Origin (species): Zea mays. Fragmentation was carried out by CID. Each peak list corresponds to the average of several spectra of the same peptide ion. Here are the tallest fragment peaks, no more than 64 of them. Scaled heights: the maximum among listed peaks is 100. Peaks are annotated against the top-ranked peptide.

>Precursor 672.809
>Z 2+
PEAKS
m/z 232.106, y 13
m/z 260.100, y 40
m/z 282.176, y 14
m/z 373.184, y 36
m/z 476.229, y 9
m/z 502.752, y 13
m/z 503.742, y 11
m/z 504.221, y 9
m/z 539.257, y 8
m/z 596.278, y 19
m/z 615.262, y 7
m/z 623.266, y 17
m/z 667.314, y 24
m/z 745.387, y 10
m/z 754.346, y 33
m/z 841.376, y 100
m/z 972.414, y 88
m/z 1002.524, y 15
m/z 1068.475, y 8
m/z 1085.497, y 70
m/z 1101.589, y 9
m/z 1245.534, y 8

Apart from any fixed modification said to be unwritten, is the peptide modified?
Yes, it carries carbamidomethylation on C2.

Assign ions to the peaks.
232.106 (a2), 260.100 (b2), 373.184 (b3), 476.229 (a4), 504.221 (b4), 539.257 (y4), 596.278 (y5), 623.266 (y11++), 667.314 (y6), 754.346 (y7), 841.376 (y8), 972.414 (y9), 1068.475 (y10-NH3), 1085.497 (y10), 1245.534 (y11)

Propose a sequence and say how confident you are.
VC(+57.02)LMSSAGNFMK [99%]

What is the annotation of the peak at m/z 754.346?
m/z 754.346 is labelled y7, which refers to the last 7 residues (SAGNFMK), charge 1+.

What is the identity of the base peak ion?
Peak m/z 841.376 -> y8: the last 8 residues (SSAGNFMK), charge 1+.

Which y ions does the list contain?
y4, y5, y6, y7, y8, y9, y10 and y11.